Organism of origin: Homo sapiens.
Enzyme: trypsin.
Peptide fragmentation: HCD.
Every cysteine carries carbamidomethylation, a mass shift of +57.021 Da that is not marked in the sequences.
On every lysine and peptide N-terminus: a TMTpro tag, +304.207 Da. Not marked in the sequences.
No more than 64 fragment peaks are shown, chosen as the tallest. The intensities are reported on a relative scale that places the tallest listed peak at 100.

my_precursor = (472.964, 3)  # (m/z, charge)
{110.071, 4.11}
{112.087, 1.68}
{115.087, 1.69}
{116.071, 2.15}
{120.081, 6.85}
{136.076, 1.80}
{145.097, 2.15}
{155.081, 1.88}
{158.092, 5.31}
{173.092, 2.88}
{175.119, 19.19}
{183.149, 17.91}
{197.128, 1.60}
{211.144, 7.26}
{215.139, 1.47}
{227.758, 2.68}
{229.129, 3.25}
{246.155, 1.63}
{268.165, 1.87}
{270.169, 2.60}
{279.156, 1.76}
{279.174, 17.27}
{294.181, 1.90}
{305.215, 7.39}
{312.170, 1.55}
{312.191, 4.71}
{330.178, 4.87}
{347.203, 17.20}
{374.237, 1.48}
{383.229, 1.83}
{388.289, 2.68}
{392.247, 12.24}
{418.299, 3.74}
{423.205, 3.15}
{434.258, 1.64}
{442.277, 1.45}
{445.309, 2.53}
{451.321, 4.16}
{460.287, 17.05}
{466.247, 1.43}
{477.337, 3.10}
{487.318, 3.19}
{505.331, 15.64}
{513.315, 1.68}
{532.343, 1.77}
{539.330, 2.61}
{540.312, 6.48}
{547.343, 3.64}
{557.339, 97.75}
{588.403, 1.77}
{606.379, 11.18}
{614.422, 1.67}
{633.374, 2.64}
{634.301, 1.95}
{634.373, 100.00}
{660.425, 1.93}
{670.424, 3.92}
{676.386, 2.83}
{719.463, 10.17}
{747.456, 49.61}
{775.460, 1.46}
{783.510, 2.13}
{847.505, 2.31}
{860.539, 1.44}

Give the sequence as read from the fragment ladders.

Precursor m/z 472.964, charge 3+, neutral mass 1415.870 Da.

y ions, from the C-terminus, starting at water plus a proton (19.018):
y1 175.119: +156.101 = R
y2 246.155: +71.036 = A
y3 347.203: +101.048 = T
y4 460.287: +113.084 = L/I
y5 557.339: +97.052 = P
y6 670.424: +113.085 = L/I
y7 783.510: +113.086 = L/I
Whole peptide (MH+) minus the last y ion: 633.37 = a stretch that the mass alone does not identify

Stepping through the b ions from the N-terminus, beginning from a proton (1.007):
b1 392.247: +391.240 = S with the terminal +304.21
b2 505.331: +113.084 = L/I
b3 634.373: +129.042 = E
b4 747.456: +113.083 = L/I
b5 860.539: +113.083 = L/I

So the match is SLELIPLTAR, and its mass works out to 1415.867 Da. The ladders do not distinguish L from I.

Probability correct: 99%
Annotated peaks:
- imm. R-NH3, 112.087
- internal TA-CO, 145.097
- internal TA-H2O, 155.081
- y1-NH3+, 158.092
- internal TA, 173.092
- y1+, 175.119
- internal IP-CO, 183.149
- internal LT-H2O, 197.128
- internal IP, 211.144
- internal LT, 215.139
- y2-NH3+, 229.129
- y2+, 246.155
- y5-H2O++, 270.169
- y5++, 279.174
- internal PLT-H2O, 294.181
- whole tag, 305.215
- internal PLT, 312.191
- y3-NH3+, 330.178
- y3+, 347.203
- internal PLTA, 383.229
- b1+, 392.247
- y4-H2O+, 442.277
- y4+, 460.287
- a2+, 477.337
- b2-H2O+, 487.318
- b2+, 505.331
- y5-H2O+, 539.330
- y5-NH3+, 540.312
- y5+, 557.339
- a3+, 606.379
- b3+, 634.373
- y6+, 670.424
- a4+, 719.463
- b4+, 747.456
- y7+, 783.510
- b5+, 860.539